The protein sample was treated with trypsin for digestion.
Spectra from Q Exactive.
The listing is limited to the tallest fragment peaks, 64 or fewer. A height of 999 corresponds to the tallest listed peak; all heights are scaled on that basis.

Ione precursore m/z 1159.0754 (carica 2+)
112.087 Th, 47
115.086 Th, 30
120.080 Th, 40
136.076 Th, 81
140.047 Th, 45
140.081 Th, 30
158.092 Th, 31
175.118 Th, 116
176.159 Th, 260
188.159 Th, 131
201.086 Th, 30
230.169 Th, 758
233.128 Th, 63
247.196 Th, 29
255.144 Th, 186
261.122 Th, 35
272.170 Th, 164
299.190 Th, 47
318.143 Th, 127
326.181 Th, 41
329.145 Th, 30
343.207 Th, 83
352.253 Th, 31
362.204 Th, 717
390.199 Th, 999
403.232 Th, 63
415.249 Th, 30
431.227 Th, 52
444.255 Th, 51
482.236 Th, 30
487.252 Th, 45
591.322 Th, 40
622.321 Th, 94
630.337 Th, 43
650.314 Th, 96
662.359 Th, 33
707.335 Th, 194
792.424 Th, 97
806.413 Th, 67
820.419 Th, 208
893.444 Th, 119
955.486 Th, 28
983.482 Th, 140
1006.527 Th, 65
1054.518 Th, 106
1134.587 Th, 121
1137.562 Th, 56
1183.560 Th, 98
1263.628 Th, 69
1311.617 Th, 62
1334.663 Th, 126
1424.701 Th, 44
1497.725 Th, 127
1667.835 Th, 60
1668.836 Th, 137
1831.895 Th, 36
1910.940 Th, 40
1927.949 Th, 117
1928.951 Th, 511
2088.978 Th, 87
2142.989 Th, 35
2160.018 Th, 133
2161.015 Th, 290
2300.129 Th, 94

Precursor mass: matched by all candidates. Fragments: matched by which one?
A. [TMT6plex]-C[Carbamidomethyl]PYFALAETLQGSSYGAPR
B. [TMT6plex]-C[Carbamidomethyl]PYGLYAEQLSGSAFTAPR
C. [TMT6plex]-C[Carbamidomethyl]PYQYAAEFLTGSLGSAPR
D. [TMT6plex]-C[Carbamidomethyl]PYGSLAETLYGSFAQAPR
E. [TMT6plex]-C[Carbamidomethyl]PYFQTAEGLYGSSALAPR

Which one? B, [TMT6plex]-C[Carbamidomethyl]PYGLYAEQLSGSAFTAPR. Matching b and y ions: 8 for A, 25 for B, 8 for C, 9 for D and 8 for E.

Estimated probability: 99%
Matched peaks:
112.087 imm. R-NH3
120.080 imm. F
136.076 imm. Y
158.092 y(1)-NH3
175.118 y(1)
201.086 internal-AE
230.169 cleaved tag
233.128 internal-PY-CO
255.144 y(2)-NH3
261.122 internal-PY
272.170 y(2)
318.143 internal-PYG
326.181 y(3)-NH3
329.145 internal-AEQ
343.207 y(3)
362.204 a(1)
390.199 b(1)
431.227 internal-PYGL
444.255 y(4)
487.252 b(2)
591.322 y(5)
622.321 a(3)
650.314 b(3)
662.359 y(6)
707.335 b(4)
792.424 a(5)
806.413 y(8)
820.419 b(5)
893.444 y(9)
955.486 a(6)
983.482 b(6)
1006.527 y(10)
1054.518 b(7)
1134.587 y(11)
1183.560 b(8)
1263.628 y(12)
1311.617 b(9)
1334.663 y(13)
1424.701 b(10)
1497.725 y(14)
1667.835 y(16)
1927.949 y(18)